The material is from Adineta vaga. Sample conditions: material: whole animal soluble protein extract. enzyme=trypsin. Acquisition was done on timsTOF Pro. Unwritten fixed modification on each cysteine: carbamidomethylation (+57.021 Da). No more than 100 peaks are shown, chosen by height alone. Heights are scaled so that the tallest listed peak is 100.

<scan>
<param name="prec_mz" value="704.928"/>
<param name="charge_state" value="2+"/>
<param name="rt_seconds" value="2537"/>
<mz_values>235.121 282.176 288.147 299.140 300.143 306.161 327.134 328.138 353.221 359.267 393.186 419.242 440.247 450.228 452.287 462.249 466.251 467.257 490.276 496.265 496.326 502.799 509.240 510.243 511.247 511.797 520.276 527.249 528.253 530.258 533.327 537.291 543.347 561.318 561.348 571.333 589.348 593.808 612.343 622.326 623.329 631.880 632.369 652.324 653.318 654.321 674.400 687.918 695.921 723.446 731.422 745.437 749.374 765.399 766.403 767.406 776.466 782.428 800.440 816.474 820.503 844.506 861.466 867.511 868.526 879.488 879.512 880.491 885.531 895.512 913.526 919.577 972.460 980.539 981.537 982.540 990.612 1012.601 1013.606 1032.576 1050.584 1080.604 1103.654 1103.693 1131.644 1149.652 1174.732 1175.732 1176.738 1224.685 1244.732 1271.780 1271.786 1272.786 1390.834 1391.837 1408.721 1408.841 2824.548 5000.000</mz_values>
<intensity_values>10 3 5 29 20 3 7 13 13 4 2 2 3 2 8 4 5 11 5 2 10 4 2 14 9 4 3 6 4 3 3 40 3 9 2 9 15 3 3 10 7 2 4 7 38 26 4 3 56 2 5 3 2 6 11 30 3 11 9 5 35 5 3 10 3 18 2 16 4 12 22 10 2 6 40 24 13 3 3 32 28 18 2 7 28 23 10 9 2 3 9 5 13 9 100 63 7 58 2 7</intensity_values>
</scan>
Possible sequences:
1. HPAIAVPNIHVIK (0.99)
Mods: none; Formula: C66H109N19O15; Explained intensity: 42%; Backbone bonds with an ion: 12 of 12; Order not shown by the fragments: none
Fragment annotation:
ion	m/z
y3	359.267
y4	496.326
y6	723.446
y7	820.503
y8	919.577
y9	990.612
y10	1103.693
y11	1174.732
y12	1271.786
b2	235.121
b3	306.161
b4	419.242
b5	490.276
b6	589.348
b8	800.440
b9	913.526
b10	1050.584
b11	1149.652
b12²⁺	631.880
b3-H2O	288.147
b6-H2O	571.333
b8-H2O	782.428
b9-H2O	895.512
b10-H2O	1032.576
b11-H2O	1131.644
b12-H2O	1244.732
a6	561.348
a9	885.531
precursor-H2O²⁺	695.921
precursor	1408.841
PAIA internal	353.221
PAIAV internal	452.287
PNIH internal	462.249
PNIHV internal	561.318
PNIHVI internal	674.400
y11 isotope	1175.732
y11 2nd isotope	1176.738
y12 isotope	1272.786